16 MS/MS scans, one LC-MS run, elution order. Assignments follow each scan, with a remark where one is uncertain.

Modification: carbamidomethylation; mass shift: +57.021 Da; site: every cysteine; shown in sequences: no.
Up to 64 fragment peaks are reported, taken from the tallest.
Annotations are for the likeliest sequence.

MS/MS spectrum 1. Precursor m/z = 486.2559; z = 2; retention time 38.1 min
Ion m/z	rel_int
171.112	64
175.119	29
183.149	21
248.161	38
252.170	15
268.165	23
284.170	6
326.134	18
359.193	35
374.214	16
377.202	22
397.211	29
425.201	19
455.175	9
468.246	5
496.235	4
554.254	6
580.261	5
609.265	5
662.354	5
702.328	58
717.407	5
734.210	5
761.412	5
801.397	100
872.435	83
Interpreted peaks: y_2 +TK 248.161, y_3 +E 377.202, y_6 +N[Ammonia-loss]VE 702.328, y_7 +V 801.397, y_8 +A 872.435, b_2 +VA 171.112, y_3-H2O 359.193, b_3-H2O 252.170, int. N[Ammonia-loss]VE 326.134, int. VN[Ammonia-loss]VE 425.201, int. N[Ammonia-loss]VEE 455.175
Best match: VAVN[Ammonia-loss]VEETK (confidence 0.70) or none of these (confidence 0.30)

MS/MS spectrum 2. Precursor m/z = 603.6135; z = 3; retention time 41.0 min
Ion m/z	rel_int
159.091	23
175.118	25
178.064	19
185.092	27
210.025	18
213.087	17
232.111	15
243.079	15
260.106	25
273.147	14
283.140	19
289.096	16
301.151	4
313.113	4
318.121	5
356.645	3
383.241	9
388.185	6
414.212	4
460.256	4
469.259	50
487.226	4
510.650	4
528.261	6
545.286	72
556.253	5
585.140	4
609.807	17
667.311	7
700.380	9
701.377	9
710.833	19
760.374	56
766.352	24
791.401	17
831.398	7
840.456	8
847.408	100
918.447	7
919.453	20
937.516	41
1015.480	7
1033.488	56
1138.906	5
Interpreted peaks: y_1 +R 175.118, y_4 +PIC 545.286, y_4^2+ 273.147, y_7 +GGT 760.374, y_8 +S 847.408, y_9 +W 1033.488, y_11^2+ +GK 609.807, y_12^2+ +N[Deamidated] 667.311, y_13^2+ +S 710.833, b_2 +VC 260.106, y_2-NH3 318.121, y_4-NH3 528.261, y_9-H2O 1015.480, y_14-NH3^2+ 766.352, a_2 232.111, int. CQ 289.096, int. N[Deamidated]GK 301.151, int. SN[Deamidated]GK 388.185, int. N[Deamidated]GKW 487.226, imm. W 159.091
Best match: VCQSN[Deamidated]GKWSGGTPICR selected as M+1 (confidence 0.90)
Molecular formula: C74H118N24O25S2; Monoisotopic mass: 1806.8141 Da; Matched intensity: 61%; Organism: Salmo salar

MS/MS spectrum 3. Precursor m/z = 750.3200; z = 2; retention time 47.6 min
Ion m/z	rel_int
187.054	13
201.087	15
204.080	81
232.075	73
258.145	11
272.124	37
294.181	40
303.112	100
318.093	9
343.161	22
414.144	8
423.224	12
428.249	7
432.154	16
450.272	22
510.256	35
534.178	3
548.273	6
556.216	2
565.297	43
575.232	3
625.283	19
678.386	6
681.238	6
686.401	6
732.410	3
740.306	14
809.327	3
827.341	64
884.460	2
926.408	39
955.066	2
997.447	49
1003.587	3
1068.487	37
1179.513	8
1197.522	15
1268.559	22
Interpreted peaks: y_3 +FEK 423.224, y_4 +S 510.256, y_5 +D 625.283, y_6 +D 740.306, y_7 +S 827.341, y_8 +V 926.408, y_9 +A 997.447, y_10 +A 1068.487, y_11 +E 1197.522, y_12 +A 1268.559, b_2 +CA 232.075, b_3 +A 303.112, b_4 +E 432.154, y_2-H2O 258.145, y_7-H2O 809.327, y_11-H2O 1179.513, b_4-H2O 414.144, b_6-H2O 556.216, a_2 204.080, int. AE 201.087, int. AAE 272.124, int. SDD 318.093, int. AAEA 343.161
Best match: CAAEAAVSDDSFEK (confidence 0.99)
Molecular formula: C61H94N16O26S; Monoisotopic mass: 1498.6246 Da; Matched intensity: 81%; Organism: Salmo salar

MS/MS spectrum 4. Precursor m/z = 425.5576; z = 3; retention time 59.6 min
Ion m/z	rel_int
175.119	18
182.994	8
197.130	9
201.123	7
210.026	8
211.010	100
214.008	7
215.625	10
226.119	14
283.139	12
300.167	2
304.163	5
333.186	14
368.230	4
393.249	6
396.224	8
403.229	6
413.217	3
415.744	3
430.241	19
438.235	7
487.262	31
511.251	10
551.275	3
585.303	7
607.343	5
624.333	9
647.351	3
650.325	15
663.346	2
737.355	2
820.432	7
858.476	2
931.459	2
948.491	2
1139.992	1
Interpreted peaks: y_1 +R 175.119, y_3 +AS 333.186, y_4 +P 430.241, y_4^2+ 215.625, y_5 +G 487.262, y_6 +Y 650.325, y_8 +GL 820.432, y_9 +Q 948.491, b_5 511.251, b_6 +L 624.333, y_4-NH3 413.217, y_9-NH3 931.459, a_2 201.123, int. GPA 226.119, int. PQG 283.139, int. PQGL 396.224
Best match: LDPQGLYGPASR selected as M+1 (confidence 0.99)
Molecular formula: C56H88N16O18; Monoisotopic mass: 1272.6463 Da; Matched intensity: 49%; Organism: Salmo salar

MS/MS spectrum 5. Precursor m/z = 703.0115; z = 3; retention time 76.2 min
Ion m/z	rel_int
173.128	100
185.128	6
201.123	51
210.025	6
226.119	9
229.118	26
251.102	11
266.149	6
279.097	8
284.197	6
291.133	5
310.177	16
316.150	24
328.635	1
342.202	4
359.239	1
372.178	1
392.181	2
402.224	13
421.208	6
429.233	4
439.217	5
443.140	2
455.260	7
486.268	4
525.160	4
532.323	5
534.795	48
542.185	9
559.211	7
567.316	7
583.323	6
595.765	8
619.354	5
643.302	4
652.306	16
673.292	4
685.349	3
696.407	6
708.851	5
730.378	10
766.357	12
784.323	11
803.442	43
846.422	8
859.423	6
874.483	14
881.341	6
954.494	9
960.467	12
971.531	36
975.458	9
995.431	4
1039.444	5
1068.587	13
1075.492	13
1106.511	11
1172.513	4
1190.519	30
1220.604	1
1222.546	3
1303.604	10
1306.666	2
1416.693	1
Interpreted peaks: y_4 532.323, y_5 +S 619.354, y_7 +PS 803.442, y_7^2+ 402.224, y_8 +A 874.483, y_9 +P 971.531, y_9^2+ 486.268, y_10 +P 1068.587, y_10^2+ 534.795, b_6 559.211, b_8 +PQ 784.323, b_11 +PGT 1039.444, y_8-NH3^2+ 429.233, y_13-NH3 1306.666, b_6-NH3 542.185, int. PPA 266.149
Best match: TN[Deamidated]GGNNPQPGTPPAPSSPFLR (confidence 0.75) or TNGGN[Deamidated]NPQPGTPPAPSSPFLR (confidence 0.05) or TNGGNN[Deamidated]PQPGTPPAPSSPFLR (confidence 0.05) or none of these (confidence 0.15)
Organism: Salmo salar

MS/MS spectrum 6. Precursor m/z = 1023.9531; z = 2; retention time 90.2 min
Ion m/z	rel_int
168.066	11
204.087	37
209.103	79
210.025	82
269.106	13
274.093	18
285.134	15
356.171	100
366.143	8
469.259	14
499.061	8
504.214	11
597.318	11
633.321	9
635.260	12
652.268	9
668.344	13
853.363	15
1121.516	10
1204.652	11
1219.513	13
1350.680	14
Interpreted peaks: y_4 504.214, y_5 +M 635.260, y_10 1219.513, b_2 +AH 209.103, b_3 +F 356.171, b_4 +L 469.259, b_5 +Q 597.318, b_6 +A 668.344, int. MH 269.106, int. HF 285.134
Best match: AHFLQACPDCLVMHFSN (confidence 0.99)
Molecular formula: C89H131N25O25S3; Monoisotopic mass: 2045.8910 Da; Matched intensity: 55%; Organism: Salmo salar

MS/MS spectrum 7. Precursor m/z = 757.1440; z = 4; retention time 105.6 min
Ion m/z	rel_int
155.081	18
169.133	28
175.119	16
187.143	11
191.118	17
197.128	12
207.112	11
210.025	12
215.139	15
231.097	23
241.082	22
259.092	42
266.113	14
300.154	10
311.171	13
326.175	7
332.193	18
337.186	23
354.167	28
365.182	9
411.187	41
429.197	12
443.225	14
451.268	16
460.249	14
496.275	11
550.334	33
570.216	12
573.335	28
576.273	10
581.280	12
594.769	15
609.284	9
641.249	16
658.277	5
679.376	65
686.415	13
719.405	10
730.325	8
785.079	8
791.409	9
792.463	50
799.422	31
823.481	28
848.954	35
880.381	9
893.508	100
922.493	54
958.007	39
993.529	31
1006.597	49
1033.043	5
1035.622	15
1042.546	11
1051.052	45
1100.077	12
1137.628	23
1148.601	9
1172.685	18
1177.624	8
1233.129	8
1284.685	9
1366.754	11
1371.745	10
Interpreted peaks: y_3 +GQK 332.193, y_4 +Q 460.249, y_5 +I 573.335, y_6 +I 686.415, y_7 +H 823.481, y_9 +IV 1035.622, y_10 +H 1172.685, y_12 +GH 1366.754, y_13^2+ +A 719.405, y_14^2+ +C 799.422, y_15^2+ +V 848.954, y_16^2+ +F 922.493, y_17^2+ +A 958.007, y_18^2+ +A 993.529, y_20^2+ +VN 1100.077, y_21^2+ +P 1148.601, y_22^3+ +G 785.079, b_2 +EE 259.092, b_4 +LG 429.197, y_4-NH3 443.225, y_23-NH3^2+ 1233.129, b_2-H2O 241.082, b_3-H2O 354.167, b_4-H2O 411.187, a_2 231.097, int. GP 155.081, int. PV-CO 169.133, int. PV 197.128, int. ELG 300.154, int. PVN 311.171
Best match: EELGIEGPVNAAFVCAGHHIVHIIQGQK selected as M+2 (confidence 0.95)
Molecular formula: C134H211N39O39S; Monoisotopic mass: 3022.5447 Da; Matched intensity: 49%; Organism: Salmo salar

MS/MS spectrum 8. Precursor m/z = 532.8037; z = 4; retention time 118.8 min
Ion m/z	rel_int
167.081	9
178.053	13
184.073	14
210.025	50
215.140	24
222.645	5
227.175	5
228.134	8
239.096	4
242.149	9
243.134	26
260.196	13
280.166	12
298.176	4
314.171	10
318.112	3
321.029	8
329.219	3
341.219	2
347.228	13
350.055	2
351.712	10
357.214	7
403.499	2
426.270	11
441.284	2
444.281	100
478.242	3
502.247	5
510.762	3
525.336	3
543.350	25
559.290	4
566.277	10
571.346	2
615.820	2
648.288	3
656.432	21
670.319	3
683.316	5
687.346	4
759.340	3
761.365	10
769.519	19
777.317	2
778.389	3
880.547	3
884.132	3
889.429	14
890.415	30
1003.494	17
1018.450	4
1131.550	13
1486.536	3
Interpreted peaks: y_2 +IK 260.196, y_3 +S 347.228, y_4 +P 444.281, y_4^2+ 222.645, y_5 +V 543.350, y_6 +L 656.432, y_7 +L 769.519, b_2 +IE 243.134, b_3 +A 314.171, b_8 890.415, b_9 +L 1003.494, b_9^2+ 502.247, b_10 +Q 1131.550, b_10^2+ 566.277, b_11^2+ +V 615.820, y_3-H2O 329.219, y_4-H2O 426.270, y_5-H2O 525.336, y_8-NH3 880.547, b_6-H2O 670.319, a_2 215.140, int. LL 227.175, int. QV 228.134, int. LQ 242.149, int. PSI-H2O 280.166, int. PSI 298.176, int. DAM 318.112, int. LQV 341.219
Best match: IEAMKDAMLQVQLLVPSIK selected as M+1 (confidence 0.99)
Molecular formula: C95H167N23O27S2; Monoisotopic mass: 2126.1843 Da; Matched intensity: 68%

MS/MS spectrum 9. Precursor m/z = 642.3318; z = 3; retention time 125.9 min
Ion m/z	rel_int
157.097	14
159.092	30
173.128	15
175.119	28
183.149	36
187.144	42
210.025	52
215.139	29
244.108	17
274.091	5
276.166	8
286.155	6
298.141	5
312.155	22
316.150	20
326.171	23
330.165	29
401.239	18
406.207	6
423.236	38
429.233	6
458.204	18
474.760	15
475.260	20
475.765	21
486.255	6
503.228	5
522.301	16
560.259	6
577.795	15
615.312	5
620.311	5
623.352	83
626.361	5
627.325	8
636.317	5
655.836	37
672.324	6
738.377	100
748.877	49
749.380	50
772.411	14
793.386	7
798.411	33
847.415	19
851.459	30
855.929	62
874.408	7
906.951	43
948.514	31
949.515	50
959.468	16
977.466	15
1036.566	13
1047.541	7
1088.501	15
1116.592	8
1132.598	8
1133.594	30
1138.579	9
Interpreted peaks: no ion series assigned
Best match: unknown

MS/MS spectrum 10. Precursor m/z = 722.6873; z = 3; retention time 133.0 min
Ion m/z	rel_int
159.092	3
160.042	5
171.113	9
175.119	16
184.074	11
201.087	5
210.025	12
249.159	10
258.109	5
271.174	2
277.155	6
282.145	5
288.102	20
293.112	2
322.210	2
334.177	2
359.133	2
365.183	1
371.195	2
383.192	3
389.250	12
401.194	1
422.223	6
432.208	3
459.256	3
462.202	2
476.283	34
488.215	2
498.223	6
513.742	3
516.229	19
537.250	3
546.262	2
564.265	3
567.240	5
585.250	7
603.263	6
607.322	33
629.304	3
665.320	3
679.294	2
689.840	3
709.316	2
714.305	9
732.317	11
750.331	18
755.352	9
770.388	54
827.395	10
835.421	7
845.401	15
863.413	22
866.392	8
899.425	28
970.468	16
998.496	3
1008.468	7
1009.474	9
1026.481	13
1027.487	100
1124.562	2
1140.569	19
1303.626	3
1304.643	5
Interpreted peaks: y_1 +R 175.119, y_3 +TI 389.250, y_4 +S 476.283, y_5 +M 607.322, y_6 +Y 770.388, y_7 +E 899.425, y_8 +A 970.468, y_9 +G 1027.487, y_10 +L 1140.569, y_11 +Y 1303.626, b_5 516.229, b_6 +S 603.263, b_7 +F 750.331, b_8 +L 863.413, b_9 +Y 1026.481, y_2-NH3 271.174, y_4-NH3 459.256, y_9-H2O 1009.474, b_3-H2O 282.145, b_4-H2O 383.192, b_5-H2O 498.223, b_6-H2O 585.250, b_7-H2O 732.317, b_8-H2O 845.401, b_9-H2O 1008.468, a_2 171.113, a_8 835.421, int. AE 201.087, int. LY-CO 249.159, int. GAE 258.109, int. LY 277.155, int. EY 293.112, int. YLG 334.177, int. LGAE 371.195
Best match: PTTTDSFLYLGAEYMSTIR (confidence 0.99)
Molecular formula: C97H148N22O32S; Monoisotopic mass: 2165.0351 Da; Matched intensity: 78%

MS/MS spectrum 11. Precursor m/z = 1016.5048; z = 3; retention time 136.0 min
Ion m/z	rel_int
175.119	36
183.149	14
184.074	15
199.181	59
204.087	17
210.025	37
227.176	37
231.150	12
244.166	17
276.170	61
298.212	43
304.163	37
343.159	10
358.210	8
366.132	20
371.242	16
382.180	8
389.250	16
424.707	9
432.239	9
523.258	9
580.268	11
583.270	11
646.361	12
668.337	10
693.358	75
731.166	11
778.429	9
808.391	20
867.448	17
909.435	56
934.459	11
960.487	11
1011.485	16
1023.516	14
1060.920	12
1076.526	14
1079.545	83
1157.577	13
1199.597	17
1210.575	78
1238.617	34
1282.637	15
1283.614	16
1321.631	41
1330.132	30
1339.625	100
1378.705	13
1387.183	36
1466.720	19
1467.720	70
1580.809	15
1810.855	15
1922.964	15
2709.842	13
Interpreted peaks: y_1 +R 175.119, y_2 +E 304.163, y_4 +FE 580.268, y_5 +L 693.358, y_6 +D 808.391, y_7 +T 909.435, y_9 +GL 1079.545, y_10 +M 1210.575, y_11 +E 1339.625, y_12 +K 1467.720, y_13 +L 1580.809, y_16 +IDN 1922.964, y_19^2+ +YDL 1157.577, b_2 +FK 276.170, b_3 +L 389.250, b_5 +EQ 646.361, b_8 +SYD 1011.485, b_12 1466.720, y_11-H2O 1321.631, b_3-H2O 371.242, b_11-NH3^2+ 668.337, int. LI-CO 199.181, int. LI 227.176, int. SYD 366.132
Best match: FKLEQSYDLIDNLKEMGLTDLFEER selected as M+1 (confidence 0.40) or FKLEQSYDLIDN[Deamidated]LKEMGLTDLFEER (confidence 0.35) or none of these (confidence 0.25)

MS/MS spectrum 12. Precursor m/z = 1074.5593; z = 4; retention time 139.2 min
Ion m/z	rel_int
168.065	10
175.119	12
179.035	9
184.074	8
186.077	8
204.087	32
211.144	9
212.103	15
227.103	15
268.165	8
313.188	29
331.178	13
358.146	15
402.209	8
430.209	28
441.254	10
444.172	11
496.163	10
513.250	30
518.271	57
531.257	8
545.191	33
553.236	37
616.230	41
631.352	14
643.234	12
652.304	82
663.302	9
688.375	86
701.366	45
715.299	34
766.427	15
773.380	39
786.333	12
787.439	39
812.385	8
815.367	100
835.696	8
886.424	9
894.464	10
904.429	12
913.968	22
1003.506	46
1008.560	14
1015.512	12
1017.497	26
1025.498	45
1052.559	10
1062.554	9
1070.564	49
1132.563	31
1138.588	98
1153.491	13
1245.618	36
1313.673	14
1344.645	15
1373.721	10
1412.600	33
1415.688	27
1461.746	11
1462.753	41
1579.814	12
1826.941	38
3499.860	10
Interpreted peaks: y_1 +R 175.119, y_4 +SQQ 518.271, y_5 +L 631.352, y_6 +G 688.375, y_7 +V 787.439, y_9 +SE 1003.506, y_10 +E 1132.563, y_12 +QL 1373.721, y_16 1826.941, y_16^2+ 913.968, y_29^3+ 1052.559, b_5 553.236, b_6 +V 652.304, b_7 +Y 815.367, b_9 +PL 1025.498, b_9^2+ 513.250, b_10 +L 1138.588, int. PL 211.144, int. PGG 212.103, int. LPG 268.165, int. PSK 313.188, int. PGGFA 430.209, int. PGGFAT 531.257
Best match: DHTQAVYPLLPGGFATLEMLPSKPGLWQLESEVGLSQQR selected as M+2 (confidence 0.90)
Molecular formula: C194H302N50O58S; Monoisotopic mass: 4292.1940 Da; Matched intensity: 53%; Organism: Salmo salar

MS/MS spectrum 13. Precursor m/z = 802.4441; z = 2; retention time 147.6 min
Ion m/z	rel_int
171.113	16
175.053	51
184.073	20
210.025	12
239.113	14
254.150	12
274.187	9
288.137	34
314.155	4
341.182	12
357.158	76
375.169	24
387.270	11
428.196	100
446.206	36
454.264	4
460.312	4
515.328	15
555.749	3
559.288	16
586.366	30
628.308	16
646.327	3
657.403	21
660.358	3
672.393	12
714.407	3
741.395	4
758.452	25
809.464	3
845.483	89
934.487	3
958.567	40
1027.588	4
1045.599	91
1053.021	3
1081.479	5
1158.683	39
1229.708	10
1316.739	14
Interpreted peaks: y_2 +VR 274.187, y_3 +I 387.270, y_4 +Q 515.328, y_5 +A 586.366, y_6 +A 657.403, y_7 +T 758.452, y_8 +S 845.483, y_9 +L 958.567, y_10 +S 1045.599, y_11 +L 1158.683, b_1 +[Carbamyl]-M 175.053, b_2 +L 288.137, b_3 +S 375.169, b_4 +A 446.206, b_5 +L 559.288, b_6 +S 646.327, y_10-H2O 1027.588, b_3-H2O 357.158, b_4-H2O 428.196, b_6-H2O 628.308, b_7-H2O 741.395
Best match: [Carbamyl]-MLSALSLSTAAQIVR (confidence 0.90)
Molecular formula: C68H122N20O22S; Monoisotopic mass: 1602.8763 Da; Matched intensity: 82%; Organism: Salmo salar

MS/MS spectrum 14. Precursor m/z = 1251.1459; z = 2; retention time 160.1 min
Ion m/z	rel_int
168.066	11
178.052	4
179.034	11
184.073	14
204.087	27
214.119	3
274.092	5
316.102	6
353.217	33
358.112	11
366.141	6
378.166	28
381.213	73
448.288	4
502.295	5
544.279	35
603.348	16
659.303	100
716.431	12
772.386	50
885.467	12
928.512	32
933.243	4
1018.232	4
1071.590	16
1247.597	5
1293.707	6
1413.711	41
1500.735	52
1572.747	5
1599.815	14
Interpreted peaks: y_5 502.295, y_6 +T 603.348, y_7 +L 716.431, y_9 +PD 928.512, y_13 1413.711, y_14 +S 1500.735, y_15 +V 1599.815, b_4-NH3 381.213, b_5-NH3 544.279, b_6-NH3 659.303, b_7-NH3 772.386, b_8-NH3 885.467, b_10-NH3 1071.590, int. VYD 378.166
Best match: QGIVYDLLVSPDCLPDLTQGGLK (confidence 0.90)
Molecular formula: C111H181N27O36S; Monoisotopic mass: 2500.2883 Da; Matched intensity: 75%; Organism: Salmo salar

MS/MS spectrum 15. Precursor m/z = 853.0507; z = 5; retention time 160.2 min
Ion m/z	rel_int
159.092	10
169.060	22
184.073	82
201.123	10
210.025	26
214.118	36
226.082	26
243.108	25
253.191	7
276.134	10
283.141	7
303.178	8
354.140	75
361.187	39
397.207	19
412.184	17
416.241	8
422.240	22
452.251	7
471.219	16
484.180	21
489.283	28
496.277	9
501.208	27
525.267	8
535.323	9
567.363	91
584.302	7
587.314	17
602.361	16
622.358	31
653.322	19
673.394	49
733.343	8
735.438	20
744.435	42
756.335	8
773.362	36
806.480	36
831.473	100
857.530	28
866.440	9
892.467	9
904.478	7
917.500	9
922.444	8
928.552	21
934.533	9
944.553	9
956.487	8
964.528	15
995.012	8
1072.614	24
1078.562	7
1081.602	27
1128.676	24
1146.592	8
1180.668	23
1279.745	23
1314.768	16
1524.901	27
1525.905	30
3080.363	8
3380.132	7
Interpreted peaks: y_7 831.473, y_7^2+ 416.241, y_8 +I 944.553, y_9 +Q 1072.614, b_7 773.362, b_7-NH3 756.335, imm. W 159.092
Best match: SSEELNIPATLSIPAIDVPEIGWMVPANEIQIPTFTIPR selected as M+2 (confidence 0.35) or SSEELNIPATLSIPAIDVPEIGWMVPAN[Deamidated]EIQIPTFTIPR selected as M+1 (confidence 0.25) or none of these (confidence 0.40)

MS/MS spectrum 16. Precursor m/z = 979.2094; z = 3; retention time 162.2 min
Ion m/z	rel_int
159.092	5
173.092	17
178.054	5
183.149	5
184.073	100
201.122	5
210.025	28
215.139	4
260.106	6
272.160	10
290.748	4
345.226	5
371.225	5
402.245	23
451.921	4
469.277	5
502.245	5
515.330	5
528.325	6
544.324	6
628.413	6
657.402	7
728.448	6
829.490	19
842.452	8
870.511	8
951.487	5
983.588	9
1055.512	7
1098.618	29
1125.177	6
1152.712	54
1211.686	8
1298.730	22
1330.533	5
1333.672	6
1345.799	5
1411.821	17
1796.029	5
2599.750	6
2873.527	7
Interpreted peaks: y_3 +GLR 345.226, y_4 +G 402.245, y_5 +I 515.330, y_6 +L 628.413, y_8 +NQ 870.511, y_9 +I 983.588, y_10 +D 1098.618, y_12 +SL 1298.730, y_13 +I 1411.821, b_2 +TA 173.092, b_3 +V 272.160, b_4 +V 371.225, b_9 842.452, int. INQL 469.277
Best match: TAVVSALEAM[Oxidation]QQYIISLDINQLIGGLR selected as M+3 (confidence 0.85) or none of these (confidence 0.15)
Molecular formula: C129H218N34O41S; Monoisotopic mass: 2931.5739 Da; Matched intensity: 34%; Organism: Salmo salar

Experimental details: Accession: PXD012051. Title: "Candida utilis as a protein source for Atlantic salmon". Organism of origin: Salmo salar. Sample details: material: blood plasma. Peptides were produced with trypsin as the protease. Tandem mass spectra were obtained on Q Exactive.